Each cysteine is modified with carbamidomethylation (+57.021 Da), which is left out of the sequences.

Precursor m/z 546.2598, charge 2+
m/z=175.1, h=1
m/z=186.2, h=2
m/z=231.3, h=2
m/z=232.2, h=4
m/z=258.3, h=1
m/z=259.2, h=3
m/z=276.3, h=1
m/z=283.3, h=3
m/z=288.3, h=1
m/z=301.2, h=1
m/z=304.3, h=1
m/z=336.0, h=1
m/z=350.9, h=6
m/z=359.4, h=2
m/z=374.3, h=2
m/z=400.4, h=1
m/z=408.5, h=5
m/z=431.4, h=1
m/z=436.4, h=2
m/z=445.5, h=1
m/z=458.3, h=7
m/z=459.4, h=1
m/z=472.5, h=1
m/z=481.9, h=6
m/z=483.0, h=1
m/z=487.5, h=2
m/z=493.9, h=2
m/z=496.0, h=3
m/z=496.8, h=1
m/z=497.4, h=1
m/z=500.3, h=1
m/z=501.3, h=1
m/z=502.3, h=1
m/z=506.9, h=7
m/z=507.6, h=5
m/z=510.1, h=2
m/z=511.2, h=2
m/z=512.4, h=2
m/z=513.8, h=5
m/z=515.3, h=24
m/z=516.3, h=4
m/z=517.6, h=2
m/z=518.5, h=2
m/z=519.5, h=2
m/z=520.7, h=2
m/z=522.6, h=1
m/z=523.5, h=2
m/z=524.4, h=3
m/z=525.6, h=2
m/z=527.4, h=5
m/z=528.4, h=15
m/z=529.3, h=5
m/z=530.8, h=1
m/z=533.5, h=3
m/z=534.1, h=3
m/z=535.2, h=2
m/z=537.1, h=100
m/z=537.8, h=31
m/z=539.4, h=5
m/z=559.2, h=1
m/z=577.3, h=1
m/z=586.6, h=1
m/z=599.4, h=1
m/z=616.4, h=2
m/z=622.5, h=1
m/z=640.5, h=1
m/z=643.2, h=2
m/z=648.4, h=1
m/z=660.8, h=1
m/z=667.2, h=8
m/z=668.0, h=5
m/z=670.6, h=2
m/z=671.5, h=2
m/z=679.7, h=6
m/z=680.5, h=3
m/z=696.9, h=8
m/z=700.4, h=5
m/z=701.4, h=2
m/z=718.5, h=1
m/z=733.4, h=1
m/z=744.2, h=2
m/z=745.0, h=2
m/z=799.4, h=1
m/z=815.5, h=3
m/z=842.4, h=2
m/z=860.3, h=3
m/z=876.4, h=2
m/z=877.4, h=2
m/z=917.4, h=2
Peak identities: {"537.1": "prec-H2O 2+", "515.3": "y5", "458.3": "y4", "350.9": "y7 2+", "481.9": "y9 2+", "700.4": "y7", "516.3": "y5 13C", "232.2": "y2", "860.3": "b8", "259.2": "b2-H2O", "815.5": "y8", "374.3": "b3-H2O", "701.4": "y7 13C", "459.4": "y4 13C"}
Candidate peptides:
* EFDGKGPEGR (0.99)
Modifications: none
Chemical formula: C46H70N14O17
Calculated monoisotopic mass: 1090.5043 Da
Explained intensity: 44%
Bond coverage: 6 of 9
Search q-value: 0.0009

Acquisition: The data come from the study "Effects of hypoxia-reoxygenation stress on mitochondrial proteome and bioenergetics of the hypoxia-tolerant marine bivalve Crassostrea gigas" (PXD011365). The biological material was derived from Magallana gigas. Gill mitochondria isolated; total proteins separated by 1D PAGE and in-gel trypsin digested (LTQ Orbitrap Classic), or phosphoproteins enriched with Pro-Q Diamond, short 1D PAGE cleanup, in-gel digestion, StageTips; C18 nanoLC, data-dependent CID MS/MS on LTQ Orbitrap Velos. Cleavage enzyme: trypsin. Low-resolution MS/MS; allow 0.5 m/z on fragment masses.